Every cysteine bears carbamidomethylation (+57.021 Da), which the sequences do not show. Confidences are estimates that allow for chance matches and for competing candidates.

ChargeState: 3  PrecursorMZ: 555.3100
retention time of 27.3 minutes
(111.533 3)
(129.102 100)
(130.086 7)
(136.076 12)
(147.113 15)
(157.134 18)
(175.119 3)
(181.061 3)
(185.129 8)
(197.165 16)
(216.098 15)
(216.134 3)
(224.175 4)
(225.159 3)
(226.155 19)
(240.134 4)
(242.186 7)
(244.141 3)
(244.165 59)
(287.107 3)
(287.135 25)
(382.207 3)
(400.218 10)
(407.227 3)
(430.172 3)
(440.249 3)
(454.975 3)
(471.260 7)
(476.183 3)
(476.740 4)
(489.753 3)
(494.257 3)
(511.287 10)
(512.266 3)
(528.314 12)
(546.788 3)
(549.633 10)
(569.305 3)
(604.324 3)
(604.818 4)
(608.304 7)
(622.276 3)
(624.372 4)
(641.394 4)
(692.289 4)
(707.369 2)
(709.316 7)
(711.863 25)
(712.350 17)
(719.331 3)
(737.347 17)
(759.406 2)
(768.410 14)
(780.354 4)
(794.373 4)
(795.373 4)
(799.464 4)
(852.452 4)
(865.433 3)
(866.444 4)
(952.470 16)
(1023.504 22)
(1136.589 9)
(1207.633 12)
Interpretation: KISQALASKENSYPK
Probability correct: 90%
Precursor error: +8.5 ppm
Share of listed intensity explained: 81%
Cleavages seen: 13 of 14
Residues the ladder does not order: S3-Q4
Annotation:
(111.533 3) (none)
(129.102 100) (y1-H2O)
(130.086 7) (y1-NH3)
(136.076 12) (immonium Y)
(147.113 15) (y1)
(157.134 18) (internal-AL-CO)
(175.119 3) (none)
(181.061 3) (none)
(185.129 8) (internal-AL)
(197.165 16) (none)
(216.098 15) (internal-SQ)
(216.134 3) (internal-SK)
(224.175 4) (b2-H2O)
(225.159 3) (b2-NH3)
(226.155 19) (y2-H2O)
(240.134 4) (none)
(242.186 7) (b2)
(244.141 3) (none)
(244.165 59) (y2)
(287.107 3) (none)
(287.135 25) (internal-SQA)
(382.207 3) (none)
(400.218 10) (internal-ISQA)
(407.227 3) (y3)
(430.172 3) (none)
(440.249 3) (b4-NH3)
(454.975 3) (none)
(471.260 7) (none)
(476.183 3) (none)
(476.740 4) (y8++)
(489.753 3) (none)
(494.257 3) (y4)
(511.287 10) (b5-NH3)
(512.266 3) (y9++)
(528.314 12) (b5)
(546.788 3) (none)
(549.633 10) (parent-NH3+++)
(569.305 3) (none)
(604.324 3) (y11++)
(604.818 4) (none)
(608.304 7) (y5)
(622.276 3) (none)
(624.372 4) (b6-NH3)
(641.394 4) (b6)
(692.289 4) (none)
(707.369 2) (none)
(709.316 7) (none)
(711.863 25) (y13++)
(712.350 17) (none)
(719.331 3) (y6-H2O)
(737.347 17) (y6)
(759.406 2) (b14++)
(768.410 14) (y14++)
(780.354 4) (none)
(794.373 4) (none)
(795.373 4) (none)
(799.464 4) (b8)
(852.452 4) (none)
(865.433 3) (y7)
(866.444 4) (none)
(952.470 16) (y8)
(1023.504 22) (y9)
(1136.589 9) (y10)
(1207.633 12) (y11)

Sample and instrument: The sample comes from Homo sapiens. Protease: trypsin. Fragmentation method: HCD.